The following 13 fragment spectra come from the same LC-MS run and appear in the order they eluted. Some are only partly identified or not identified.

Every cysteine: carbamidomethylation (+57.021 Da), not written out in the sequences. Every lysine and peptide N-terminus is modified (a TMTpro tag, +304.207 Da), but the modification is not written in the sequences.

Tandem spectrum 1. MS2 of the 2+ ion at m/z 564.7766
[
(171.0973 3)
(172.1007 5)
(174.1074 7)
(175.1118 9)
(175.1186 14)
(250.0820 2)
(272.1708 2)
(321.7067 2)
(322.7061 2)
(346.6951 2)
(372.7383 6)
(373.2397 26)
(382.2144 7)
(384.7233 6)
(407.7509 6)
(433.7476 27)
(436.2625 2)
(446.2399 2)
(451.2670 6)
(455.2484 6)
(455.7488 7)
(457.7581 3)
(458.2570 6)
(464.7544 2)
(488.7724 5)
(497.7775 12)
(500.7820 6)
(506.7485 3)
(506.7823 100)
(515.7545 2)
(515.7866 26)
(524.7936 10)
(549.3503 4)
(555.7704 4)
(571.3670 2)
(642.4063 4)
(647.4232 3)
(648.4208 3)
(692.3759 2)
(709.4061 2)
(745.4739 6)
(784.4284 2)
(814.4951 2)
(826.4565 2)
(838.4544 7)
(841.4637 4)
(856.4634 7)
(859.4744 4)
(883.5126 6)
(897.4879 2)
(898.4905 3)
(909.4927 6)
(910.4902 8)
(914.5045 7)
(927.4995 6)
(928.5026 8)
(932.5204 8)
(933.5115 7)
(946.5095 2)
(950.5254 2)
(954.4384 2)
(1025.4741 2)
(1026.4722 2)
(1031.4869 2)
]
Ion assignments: -
Best candidate: no confident match

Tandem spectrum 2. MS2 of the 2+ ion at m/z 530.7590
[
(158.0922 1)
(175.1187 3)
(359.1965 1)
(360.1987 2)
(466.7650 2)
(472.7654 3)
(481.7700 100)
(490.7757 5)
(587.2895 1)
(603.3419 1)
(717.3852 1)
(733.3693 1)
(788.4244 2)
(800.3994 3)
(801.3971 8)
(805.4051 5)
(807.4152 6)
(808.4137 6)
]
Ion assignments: y1-NH3 158.0922, y1 175.1187, y4 360.1987, prec-H3PO4++ 481.7700, y7-H3PO4 587.2895, b4-H3PO4 603.3419, b6-H3PO4 717.3852, b7-H3PO4 788.4244
Best candidate: ASAS(ph)GGAR (confidence 50%) / AS(ph)ASGGAR (confidence 45%)

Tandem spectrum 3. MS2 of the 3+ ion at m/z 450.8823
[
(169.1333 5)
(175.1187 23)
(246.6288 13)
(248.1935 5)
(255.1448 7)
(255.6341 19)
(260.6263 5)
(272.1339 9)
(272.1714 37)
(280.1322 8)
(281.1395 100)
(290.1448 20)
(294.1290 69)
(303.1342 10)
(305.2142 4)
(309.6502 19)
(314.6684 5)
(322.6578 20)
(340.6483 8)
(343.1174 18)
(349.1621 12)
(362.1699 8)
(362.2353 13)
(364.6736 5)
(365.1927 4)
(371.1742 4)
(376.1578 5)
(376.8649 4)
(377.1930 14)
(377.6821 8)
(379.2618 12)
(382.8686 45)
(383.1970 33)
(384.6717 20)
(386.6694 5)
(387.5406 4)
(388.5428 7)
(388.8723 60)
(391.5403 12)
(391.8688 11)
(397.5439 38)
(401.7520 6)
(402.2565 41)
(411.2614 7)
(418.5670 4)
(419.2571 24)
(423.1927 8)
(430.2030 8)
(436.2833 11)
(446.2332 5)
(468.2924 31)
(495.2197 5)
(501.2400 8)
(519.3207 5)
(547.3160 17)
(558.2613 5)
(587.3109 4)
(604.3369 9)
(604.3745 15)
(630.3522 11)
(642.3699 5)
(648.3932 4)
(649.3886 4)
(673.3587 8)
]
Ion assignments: -
Best candidate: no peptide assigned

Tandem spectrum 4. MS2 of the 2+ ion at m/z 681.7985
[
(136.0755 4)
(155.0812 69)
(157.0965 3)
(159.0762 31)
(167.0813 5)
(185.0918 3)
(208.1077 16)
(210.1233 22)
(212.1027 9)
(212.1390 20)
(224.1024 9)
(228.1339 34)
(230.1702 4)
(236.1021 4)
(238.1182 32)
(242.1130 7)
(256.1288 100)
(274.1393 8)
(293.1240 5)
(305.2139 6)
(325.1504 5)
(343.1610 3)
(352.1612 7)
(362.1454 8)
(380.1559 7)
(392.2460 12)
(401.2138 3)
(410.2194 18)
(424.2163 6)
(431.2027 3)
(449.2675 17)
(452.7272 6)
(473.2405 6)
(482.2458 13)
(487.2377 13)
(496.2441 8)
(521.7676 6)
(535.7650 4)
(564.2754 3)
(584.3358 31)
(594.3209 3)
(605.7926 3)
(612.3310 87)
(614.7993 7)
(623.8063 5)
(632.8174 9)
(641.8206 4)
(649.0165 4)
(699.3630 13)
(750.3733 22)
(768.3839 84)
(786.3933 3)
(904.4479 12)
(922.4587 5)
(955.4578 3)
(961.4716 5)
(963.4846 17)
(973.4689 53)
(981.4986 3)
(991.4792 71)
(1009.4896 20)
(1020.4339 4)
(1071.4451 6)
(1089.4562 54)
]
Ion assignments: -
Best candidate: none found

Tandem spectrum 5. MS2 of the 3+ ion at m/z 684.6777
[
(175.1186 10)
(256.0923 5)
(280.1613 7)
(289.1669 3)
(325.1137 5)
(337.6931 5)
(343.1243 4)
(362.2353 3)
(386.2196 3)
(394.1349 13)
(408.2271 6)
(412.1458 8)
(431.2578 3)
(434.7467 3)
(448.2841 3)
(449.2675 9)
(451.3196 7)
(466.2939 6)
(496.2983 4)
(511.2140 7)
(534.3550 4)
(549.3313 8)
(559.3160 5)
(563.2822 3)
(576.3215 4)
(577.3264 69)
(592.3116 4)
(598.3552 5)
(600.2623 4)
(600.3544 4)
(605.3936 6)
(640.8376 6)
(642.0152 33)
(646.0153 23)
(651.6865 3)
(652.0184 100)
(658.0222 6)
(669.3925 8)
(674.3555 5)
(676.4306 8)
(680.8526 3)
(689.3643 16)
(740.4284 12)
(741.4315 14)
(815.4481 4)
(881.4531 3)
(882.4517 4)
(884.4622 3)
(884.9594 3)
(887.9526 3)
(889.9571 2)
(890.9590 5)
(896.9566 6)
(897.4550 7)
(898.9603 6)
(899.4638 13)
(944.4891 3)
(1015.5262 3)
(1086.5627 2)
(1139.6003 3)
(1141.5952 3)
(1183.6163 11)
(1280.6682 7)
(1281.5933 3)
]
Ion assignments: y1 175.1186, b1 362.2353, y7-H3PO4++ 408.2271, b2-H2O 431.2578, b2 449.2675, a3 549.3313, b3-H2O 559.3160, int. PPPAAE 563.2822, b3 577.3264, y11-H3PO4++ 592.3116, y5-H3PO4 600.3544, y12-H3PO4++ 640.8376, prec-H3PO4+++ 652.0184, y13-H3PO4++ 689.3643, y7-H3PO4 815.4481, y8-H3PO4 944.4891, y9-H3PO4 1015.5262, y10-H3PO4 1086.5627, b9 1139.6003, y11-H3PO4 1183.6163, y12-H3PO4 1280.6682, y11 1281.5933
Best candidate: GSQPPPAAESQSS(ph)LRR (confidence 45%) / GSQPPPAAESQS(ph)SLRR (confidence 40%) / GSQPPPAAES(ph)QSSLRR (confidence 10%)

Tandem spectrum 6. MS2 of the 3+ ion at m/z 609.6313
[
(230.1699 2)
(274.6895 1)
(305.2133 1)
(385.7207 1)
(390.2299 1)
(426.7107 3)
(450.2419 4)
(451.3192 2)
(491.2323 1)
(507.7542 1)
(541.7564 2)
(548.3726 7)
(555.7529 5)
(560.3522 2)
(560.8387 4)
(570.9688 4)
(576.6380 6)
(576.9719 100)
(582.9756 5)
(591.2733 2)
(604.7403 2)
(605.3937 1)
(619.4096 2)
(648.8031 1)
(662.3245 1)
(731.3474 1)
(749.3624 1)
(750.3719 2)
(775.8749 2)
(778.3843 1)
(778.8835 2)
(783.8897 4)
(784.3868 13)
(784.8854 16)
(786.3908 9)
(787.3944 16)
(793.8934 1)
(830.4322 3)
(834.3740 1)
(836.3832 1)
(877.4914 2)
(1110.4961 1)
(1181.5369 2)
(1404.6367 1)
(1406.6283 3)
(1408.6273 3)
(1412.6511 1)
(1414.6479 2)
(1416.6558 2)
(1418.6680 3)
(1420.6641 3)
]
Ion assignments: -
Best candidate: unidentified

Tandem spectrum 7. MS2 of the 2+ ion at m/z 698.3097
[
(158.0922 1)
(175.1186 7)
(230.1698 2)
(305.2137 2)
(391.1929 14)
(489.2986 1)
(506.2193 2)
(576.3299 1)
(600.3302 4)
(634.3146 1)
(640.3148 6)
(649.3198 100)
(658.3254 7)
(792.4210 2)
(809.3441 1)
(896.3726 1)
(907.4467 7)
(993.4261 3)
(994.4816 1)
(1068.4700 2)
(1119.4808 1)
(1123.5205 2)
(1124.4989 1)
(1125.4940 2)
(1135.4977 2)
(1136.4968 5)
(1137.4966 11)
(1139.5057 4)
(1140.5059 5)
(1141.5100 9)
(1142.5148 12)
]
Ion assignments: -
Best candidate: no peptide assigned

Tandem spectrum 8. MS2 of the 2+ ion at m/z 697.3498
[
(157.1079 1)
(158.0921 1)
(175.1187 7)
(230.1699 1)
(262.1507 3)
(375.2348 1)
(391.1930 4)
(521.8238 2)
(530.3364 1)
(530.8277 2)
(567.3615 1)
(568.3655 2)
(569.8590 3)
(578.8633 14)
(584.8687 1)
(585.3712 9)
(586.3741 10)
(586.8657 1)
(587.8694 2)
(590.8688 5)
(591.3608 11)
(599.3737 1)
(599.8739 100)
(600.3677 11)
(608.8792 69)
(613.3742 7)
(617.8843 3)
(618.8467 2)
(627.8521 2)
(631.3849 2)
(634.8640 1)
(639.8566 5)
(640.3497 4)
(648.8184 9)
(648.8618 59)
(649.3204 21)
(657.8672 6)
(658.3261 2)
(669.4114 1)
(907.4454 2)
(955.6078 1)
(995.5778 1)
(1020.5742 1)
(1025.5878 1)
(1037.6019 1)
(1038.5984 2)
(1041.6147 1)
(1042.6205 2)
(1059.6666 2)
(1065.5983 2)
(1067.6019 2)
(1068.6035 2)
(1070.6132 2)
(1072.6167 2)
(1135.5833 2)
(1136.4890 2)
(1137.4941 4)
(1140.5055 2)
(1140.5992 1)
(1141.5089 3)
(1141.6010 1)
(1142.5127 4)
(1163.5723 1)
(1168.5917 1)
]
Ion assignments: y1-H2O 157.1079, y1-NH3 158.0921, y1 175.1187, y2 262.1507, y3 375.2348, b2-H3PO4 530.3364, y5-H2O 567.3615, y5 585.3712
Best candidate: S(ph)RT(ph)PLISR (confidence 85%) / something else (confidence 15%)
Precursor error: -0.1 ppm
Order taken from the database: S1-T3, P4-L5

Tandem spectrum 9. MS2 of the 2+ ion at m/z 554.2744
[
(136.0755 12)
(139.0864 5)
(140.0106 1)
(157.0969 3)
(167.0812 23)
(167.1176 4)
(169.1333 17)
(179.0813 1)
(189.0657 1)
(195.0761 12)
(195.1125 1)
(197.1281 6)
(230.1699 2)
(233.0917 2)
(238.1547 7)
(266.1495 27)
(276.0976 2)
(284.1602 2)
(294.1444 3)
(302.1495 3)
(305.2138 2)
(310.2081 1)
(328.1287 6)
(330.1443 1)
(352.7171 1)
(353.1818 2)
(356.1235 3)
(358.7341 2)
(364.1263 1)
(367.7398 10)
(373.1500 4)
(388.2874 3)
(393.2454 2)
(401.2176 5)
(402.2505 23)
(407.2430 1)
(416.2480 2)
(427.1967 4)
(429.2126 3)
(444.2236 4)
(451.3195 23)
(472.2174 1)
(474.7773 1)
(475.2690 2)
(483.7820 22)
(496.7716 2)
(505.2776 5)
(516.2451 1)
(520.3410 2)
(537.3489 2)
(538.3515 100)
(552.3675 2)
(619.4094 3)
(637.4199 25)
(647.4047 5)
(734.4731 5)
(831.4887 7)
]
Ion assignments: -
Best candidate: unassigned

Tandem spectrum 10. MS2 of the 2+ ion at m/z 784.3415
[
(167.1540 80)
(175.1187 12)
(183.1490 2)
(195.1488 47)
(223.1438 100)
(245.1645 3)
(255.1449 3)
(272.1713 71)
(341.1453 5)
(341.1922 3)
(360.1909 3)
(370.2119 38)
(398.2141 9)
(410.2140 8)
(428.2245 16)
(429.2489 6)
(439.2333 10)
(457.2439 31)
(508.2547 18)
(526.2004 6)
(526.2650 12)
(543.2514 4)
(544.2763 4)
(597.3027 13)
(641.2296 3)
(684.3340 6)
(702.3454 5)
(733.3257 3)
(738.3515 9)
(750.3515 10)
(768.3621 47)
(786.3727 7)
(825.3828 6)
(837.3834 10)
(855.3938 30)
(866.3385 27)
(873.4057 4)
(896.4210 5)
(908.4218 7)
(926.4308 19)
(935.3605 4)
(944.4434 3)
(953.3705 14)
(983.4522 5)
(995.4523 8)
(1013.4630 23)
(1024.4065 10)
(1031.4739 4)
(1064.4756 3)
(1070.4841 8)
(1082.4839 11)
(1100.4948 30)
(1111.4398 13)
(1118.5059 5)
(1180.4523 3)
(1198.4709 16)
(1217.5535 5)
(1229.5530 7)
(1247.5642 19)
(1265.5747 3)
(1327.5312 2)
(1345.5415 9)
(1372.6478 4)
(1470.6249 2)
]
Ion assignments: -
Best candidate: no peptide assigned

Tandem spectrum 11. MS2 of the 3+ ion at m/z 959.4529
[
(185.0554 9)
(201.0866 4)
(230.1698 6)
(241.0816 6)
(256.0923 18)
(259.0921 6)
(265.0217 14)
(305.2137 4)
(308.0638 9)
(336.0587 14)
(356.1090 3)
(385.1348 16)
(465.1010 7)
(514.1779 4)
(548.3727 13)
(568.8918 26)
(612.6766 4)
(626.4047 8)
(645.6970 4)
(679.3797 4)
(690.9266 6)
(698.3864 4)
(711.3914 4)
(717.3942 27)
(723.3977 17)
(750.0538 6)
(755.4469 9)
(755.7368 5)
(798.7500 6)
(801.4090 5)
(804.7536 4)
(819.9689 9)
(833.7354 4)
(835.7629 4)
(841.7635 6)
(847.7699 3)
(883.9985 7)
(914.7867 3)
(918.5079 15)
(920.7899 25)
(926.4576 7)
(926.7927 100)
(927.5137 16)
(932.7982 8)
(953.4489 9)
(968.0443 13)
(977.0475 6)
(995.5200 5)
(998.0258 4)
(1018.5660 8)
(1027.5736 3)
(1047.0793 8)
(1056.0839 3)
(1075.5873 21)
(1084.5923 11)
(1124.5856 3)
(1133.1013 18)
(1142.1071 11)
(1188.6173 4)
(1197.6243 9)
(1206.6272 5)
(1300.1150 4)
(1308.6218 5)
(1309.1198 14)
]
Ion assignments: -
Best candidate: no confident match

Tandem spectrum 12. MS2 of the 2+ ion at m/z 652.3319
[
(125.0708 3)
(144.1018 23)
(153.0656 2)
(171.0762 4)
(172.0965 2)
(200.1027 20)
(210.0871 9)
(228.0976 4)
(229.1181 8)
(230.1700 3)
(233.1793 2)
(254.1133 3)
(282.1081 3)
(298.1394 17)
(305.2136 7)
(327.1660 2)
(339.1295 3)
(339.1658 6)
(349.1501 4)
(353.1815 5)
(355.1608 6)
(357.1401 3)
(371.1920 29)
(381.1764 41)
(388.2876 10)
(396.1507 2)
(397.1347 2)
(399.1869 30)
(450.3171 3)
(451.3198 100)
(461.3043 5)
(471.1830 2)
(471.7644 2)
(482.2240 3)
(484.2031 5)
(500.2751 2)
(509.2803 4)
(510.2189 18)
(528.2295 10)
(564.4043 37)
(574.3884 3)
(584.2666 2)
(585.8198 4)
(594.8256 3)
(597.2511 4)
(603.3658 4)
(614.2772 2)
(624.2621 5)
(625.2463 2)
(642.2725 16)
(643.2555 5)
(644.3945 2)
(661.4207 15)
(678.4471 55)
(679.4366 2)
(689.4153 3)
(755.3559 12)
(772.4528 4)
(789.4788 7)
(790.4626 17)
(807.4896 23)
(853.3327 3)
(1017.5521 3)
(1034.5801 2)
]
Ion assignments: -
Best candidate: no reliable match

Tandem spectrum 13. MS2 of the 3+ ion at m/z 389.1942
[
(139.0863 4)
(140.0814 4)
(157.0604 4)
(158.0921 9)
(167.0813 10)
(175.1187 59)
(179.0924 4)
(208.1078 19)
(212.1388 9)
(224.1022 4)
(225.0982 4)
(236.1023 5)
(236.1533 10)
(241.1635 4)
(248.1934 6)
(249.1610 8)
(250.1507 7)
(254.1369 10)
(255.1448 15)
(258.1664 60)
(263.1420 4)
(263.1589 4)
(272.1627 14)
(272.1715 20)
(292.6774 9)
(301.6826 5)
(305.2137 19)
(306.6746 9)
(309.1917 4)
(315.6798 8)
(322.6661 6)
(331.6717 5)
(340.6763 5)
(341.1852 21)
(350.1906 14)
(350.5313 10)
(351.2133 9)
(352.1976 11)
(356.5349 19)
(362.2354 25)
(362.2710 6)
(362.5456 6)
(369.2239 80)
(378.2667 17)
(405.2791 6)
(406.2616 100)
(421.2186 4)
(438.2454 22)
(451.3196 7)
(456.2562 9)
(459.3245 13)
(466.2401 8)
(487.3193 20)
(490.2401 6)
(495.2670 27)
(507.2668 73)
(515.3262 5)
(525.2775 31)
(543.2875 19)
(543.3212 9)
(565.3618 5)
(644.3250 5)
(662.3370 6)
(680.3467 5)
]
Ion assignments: y1-NH3 158.0921, y1 175.1187, int. HS 225.0982, y2-NH3 255.1448, y5-H3PO4++ 263.1420, b2-H2O++ 263.1589, b2++ 272.1627, y2 272.1715, tag ion 305.2137, b3-H2O++ 306.6746, b3++ 315.6798, y6-H3PO4++ 331.6717, b4-H3PO4++ 350.1906, y3-H2O 351.2133, y3-NH3 352.1976, prec-H3PO4+++ 356.5349, y3 369.2239, a1 378.2667, b1 406.2616, y4-H3PO4 438.2454, a2 515.3262, y5-H3PO4 525.2775, b2 543.3212, y6-H3PO4 662.3370
Best candidate: THSS(ph)PPR (confidence 55%) / THS(ph)SPPR (confidence 40%)

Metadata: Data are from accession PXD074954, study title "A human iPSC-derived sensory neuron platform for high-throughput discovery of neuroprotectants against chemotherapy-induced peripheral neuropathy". Source organism: Homo sapiens. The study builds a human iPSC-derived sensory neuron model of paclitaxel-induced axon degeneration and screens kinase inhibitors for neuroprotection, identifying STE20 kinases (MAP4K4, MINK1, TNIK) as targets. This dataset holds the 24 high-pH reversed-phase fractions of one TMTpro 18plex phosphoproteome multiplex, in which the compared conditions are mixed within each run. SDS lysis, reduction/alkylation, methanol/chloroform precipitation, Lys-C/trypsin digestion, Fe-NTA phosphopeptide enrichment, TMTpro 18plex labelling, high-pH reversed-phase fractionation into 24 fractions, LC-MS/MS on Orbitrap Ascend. Conditions of this sample: run type: fraction series; extract: Fe-NTA phosphopeptide enrichment; fraction: 9. Cleavage enzyme: trypsin. Setup: Orbitrap Ascend, HCD.